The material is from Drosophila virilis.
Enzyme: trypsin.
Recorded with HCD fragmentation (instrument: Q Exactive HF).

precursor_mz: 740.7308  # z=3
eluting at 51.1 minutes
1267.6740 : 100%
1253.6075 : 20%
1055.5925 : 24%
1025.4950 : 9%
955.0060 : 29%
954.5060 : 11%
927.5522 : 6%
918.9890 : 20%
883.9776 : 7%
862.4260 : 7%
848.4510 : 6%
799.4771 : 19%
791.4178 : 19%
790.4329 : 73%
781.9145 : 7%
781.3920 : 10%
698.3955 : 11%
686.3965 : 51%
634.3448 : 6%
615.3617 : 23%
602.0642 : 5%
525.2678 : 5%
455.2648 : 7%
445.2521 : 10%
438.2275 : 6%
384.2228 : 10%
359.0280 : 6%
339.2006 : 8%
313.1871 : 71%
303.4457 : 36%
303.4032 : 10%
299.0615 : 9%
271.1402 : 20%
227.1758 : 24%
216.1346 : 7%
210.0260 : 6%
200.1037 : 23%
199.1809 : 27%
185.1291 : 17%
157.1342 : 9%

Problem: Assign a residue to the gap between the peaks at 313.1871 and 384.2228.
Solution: The two peaks differ by 71.0357; this matches alanine (A), residue mass 71.0371.

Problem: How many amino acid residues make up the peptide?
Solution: Its length is 22 residues.

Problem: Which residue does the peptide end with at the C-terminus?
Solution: R = arginine.

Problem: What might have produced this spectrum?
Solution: LAQAAADPSKPDQQLAAVQAAR
Confidence: very strong, 99%
Alternative assignments: n/a

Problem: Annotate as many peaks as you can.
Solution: 157.13 -> a2, 185.13 -> b2, 200.10 -> internal AQ, 216.13 -> internal SK, 271.14 -> internal AQA, 313.19 -> b3, 384.22 -> b4, 438.23 -> b5-17, 445.25 -> y4, 455.26 -> b5, 525.27 -> internal PSKPD, 615.36 -> y6, 634.34 -> y12^2, 686.40 -> y7, 698.40 -> y13^2, 781.91 -> y15-17^2, 790.43 -> y15^2, 799.48 -> y8, 918.99 -> y18^2, 927.55 -> y9, 954.51 -> y19^2, 1055.59 -> y10, 1267.67 -> y12